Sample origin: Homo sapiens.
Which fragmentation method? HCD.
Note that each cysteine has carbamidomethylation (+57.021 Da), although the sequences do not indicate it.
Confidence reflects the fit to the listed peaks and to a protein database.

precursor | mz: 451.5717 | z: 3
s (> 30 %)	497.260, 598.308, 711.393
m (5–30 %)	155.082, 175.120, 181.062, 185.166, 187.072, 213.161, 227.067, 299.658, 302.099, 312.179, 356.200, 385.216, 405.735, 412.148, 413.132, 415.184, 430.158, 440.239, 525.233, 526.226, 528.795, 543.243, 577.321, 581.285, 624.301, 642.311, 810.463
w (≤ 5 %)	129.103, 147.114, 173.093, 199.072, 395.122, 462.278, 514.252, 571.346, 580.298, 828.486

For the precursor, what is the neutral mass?
First m/z − 1.00728, then × 3: 1351.693 Da.

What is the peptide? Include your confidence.
QDGEIVITGQHR (prob. 0.99)

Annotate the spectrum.
598.308 -> y5 | 711.393 -> y6 | 497.260 -> y4 | 525.233 -> b5-H2O | 185.166 -> internal IV-CO | 299.658 -> y5++ | 624.301 -> b6-H2O | 187.072 -> internal GE | 356.200 -> y6++ | 412.148 -> b4-H2O | 413.132 -> b4-NH3 | 810.463 -> y7 | 175.120 -> y1 | 213.161 -> internal IV | 405.735 -> y7++ | 302.099 -> internal DGE | 430.158 -> b4 | 227.067 -> b2-NH3 | 543.243 -> b5 | 312.179 -> y2 | 642.311 -> b6 | 415.184 -> internal DGEI | 581.285 -> y5-NH3 | 440.239 -> y3 | 462.278 -> y8++ | 580.298 -> y5-H2O

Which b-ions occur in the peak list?
b4, b5 and b6.

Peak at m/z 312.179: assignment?
The ion y2 accounts for m/z 312.179: the last 2 residues (HR), charge 1+.